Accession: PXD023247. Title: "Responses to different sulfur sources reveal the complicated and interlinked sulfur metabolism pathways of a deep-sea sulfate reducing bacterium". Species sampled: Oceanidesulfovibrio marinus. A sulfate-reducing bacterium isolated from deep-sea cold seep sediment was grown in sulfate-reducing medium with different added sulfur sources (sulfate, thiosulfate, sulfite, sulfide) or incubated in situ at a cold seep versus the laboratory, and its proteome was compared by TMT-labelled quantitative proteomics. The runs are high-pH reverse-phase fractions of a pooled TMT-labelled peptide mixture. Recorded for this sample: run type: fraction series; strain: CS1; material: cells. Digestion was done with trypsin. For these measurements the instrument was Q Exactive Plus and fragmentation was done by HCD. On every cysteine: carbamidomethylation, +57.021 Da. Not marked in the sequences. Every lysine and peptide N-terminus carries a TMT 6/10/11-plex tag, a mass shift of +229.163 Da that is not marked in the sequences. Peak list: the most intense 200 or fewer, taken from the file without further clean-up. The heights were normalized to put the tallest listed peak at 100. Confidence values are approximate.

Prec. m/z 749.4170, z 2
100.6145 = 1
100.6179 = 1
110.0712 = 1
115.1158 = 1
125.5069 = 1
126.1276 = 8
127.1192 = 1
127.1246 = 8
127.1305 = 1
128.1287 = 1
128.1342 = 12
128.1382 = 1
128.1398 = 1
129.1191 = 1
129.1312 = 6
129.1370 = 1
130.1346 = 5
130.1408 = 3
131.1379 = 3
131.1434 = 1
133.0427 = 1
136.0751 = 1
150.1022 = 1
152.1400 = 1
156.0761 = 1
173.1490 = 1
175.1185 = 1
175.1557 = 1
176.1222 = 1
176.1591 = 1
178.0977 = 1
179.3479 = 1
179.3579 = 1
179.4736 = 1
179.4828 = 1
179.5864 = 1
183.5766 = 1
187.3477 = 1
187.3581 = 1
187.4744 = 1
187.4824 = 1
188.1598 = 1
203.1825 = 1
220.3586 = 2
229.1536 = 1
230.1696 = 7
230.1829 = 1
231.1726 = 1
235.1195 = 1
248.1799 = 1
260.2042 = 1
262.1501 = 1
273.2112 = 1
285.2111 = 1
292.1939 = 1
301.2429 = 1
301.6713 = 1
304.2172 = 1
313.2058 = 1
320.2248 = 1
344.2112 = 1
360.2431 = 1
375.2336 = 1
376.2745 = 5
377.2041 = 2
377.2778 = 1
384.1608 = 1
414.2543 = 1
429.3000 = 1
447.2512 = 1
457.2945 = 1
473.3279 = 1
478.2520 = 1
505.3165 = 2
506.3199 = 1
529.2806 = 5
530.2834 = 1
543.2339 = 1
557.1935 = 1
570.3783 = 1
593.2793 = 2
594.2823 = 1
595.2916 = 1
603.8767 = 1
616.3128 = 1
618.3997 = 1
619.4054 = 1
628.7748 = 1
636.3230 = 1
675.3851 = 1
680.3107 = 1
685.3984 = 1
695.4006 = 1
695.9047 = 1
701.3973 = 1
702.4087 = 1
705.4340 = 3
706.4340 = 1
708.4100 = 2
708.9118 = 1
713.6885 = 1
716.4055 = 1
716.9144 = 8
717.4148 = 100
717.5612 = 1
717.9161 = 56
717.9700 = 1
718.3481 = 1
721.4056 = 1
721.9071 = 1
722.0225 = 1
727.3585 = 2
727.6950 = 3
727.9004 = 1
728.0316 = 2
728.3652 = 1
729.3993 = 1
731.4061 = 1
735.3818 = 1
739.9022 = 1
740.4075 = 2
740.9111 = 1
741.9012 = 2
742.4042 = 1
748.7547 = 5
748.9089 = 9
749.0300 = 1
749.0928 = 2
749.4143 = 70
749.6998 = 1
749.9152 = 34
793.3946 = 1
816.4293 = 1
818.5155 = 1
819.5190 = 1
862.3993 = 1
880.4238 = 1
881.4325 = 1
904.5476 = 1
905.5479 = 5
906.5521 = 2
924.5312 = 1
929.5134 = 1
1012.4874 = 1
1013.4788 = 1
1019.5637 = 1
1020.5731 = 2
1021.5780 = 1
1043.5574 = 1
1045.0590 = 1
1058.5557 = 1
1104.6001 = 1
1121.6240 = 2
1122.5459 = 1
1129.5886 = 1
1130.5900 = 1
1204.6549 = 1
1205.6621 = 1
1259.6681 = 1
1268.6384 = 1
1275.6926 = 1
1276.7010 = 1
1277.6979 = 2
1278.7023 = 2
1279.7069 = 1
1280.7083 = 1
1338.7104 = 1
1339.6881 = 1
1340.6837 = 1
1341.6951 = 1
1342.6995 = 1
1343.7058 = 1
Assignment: M[Oxidation]TDSISIEK
Assignment confidence: probable, 90%
Mods: oxidation on M1; Monoisotopic mass: 1496.8162 Da; Share of listed intensity explained: 80%; Backbone bonds with an ion: 8 of 8; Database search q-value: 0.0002; Protein match: DNA gyrase subunit A (gyrA, A0ABX6NHL1); Protein positions: 1-9; Organism: Oceanidesulfovibrio marinus; Order taken from the database: none
Matched peaks: tag reporter 126.1276; tag reporter 127.1192; tag reporter 127.1246; tag reporter 127.1305; tag reporter 128.1287; tag reporter 128.1342; tag reporter 128.1382; tag reporter 128.1398; tag reporter 129.1312; tag reporter 129.1370; tag reporter 130.1346; tag reporter 130.1408; tag reporter 131.1379; tag reporter 131.1434; intact tag 230.1696; intact tag iso1 231.1726; y4-H2O++ 344.2112; y1+ 376.2745; b1+ 377.2041; y1+ iso1 377.2778; b2-CH4SO+ 414.2543; b2+ 478.2520; y2+ 505.3165; y2+ iso1 506.3199; b3-CH4SO+ 529.2806; b3-CH4SO+ iso1 530.2834; b3+ 593.2793; b3+ iso1 594.2823; b4-CH4SO+ 616.3128; y3+ 618.3997; y3+ iso1 619.4054; b4+ 680.3107; y4+ 705.4340; y4+ iso1 706.4340; p-CH4SO++ 717.4148; p-CH4SO++ iso1 717.9161; b5-CH4SO+ 729.3993; p-H2O++ 740.4075; p-H2O++ iso1 740.9111; p++ 749.4143; p++ iso1 749.9152; b5+ 793.3946; b6-CH4SO+ 816.4293; y5+ 818.5155; y5+ iso1 819.5190; b6+ 880.4238; b6+ iso1 881.4325; y6+ 905.5479; y6+ iso1 906.5521; b7-CH4SO+ 929.5134; y7+ 1020.5731; y7+ iso1 1021.5780; b8-CH4SO+ 1058.5557; y8-NH3+ 1104.6001; y8+ 1121.6240; b8+ 1122.5459